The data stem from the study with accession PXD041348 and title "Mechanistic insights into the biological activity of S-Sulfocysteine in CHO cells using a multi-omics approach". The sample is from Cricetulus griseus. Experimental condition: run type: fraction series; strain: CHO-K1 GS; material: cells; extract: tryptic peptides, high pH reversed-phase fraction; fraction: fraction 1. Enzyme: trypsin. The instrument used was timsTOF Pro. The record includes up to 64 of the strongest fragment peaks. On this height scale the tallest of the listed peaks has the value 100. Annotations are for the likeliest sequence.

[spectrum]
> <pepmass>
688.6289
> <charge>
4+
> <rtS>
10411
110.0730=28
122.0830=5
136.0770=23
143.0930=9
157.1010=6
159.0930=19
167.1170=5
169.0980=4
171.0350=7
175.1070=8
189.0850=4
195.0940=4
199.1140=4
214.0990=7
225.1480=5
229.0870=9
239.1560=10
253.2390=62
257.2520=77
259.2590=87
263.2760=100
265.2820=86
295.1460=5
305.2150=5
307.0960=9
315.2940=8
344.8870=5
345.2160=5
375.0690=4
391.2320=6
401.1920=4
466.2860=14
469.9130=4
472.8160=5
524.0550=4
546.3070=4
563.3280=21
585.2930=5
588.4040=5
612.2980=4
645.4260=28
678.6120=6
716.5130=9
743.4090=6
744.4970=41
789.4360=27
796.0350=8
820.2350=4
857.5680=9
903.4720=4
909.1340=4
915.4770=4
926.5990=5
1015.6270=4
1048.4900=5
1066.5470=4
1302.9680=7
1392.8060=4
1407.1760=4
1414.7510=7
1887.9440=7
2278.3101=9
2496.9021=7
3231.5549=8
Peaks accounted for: y4 = 466.2860; y5 = 563.3280; y7 = 789.4360; y8 = 903.4720; y9 = 1066.5470; b3 = 588.4040; b4 = 645.4260; b5 = 744.4970; b6 = 857.5680; b8 = 1015.6270; y5-NH3 = 546.3070; b7-H2O = 926.5990; immonium Y = 136.0770; intact tag = 305.2150
Top candidate: (+304.21)-ILGGVISAISEAAAQYNPEPPPPR
Confidence: 90%
Modified residues: a TMTpro tag on the N-terminus
Mass error: -2.3 ppm
Explained intensity: 21%
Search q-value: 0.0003
Neutral mass: 2750.486 Da